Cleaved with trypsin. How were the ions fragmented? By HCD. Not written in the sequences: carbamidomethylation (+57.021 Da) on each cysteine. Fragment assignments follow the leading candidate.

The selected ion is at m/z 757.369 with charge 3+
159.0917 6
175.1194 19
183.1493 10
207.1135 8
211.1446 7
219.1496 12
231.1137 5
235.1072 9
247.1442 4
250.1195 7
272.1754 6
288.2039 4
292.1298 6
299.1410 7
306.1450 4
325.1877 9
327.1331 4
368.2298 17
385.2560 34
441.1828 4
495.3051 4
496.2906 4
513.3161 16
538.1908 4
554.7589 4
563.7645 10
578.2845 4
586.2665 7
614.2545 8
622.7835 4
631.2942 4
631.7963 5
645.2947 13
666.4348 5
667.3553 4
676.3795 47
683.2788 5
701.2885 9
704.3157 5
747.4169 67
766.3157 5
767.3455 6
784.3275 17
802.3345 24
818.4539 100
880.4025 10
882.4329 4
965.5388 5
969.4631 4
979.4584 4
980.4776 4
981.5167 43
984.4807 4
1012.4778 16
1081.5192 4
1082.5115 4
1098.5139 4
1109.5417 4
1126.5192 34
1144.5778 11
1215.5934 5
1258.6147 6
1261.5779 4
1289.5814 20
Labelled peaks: y1 +R 175.1194 | y2 +I 288.2039 | y3 +P 385.2560 | y4 +Q 513.3161 | y5 +Y 676.3795 | y6 +A 747.4169 | y7 +A 818.4539 | y8 +Y 981.5167 | y9 +Y 1144.5778 | y10 +N 1258.6147 | b2 +FV 247.1442 | b5 +DDH 614.2545 | b6 +S 701.2885 | b7 +T 802.3345 | b9 +PL 1012.4778 | b10 +N 1126.5192 | b10^2 563.7645 | b11 +Y 1289.5814 | b11^2 645.2947 | y3-NH3 368.2298 | y4-H2O 495.3051 | y4-NH3 496.2906 | b6-H2O 683.2788 | b7-H2O 784.3275 | b10-H2O^2 554.7589 | a2 219.1496 | a5 586.2665 | a9 984.4807 | PL-CO internal 183.1493 | YA-CO internal 207.1135 | PL internal 211.1446 | YA internal 235.1072 | YQ internal 292.1298 | YY-CO internal 299.1410 | YAA internal 306.1450 | PLN internal 325.1877 | YY internal 327.1331
Assignment: FVDDHSTPLNYYAAYQPIR, probability 0.99
Modifications: none | Elemental formula: C105H148N26O31 | Matched intensity: 83% | Bond coverage: 14 of 18 | Stretches of unproven order: F1-V2, D3-H5, P8-L9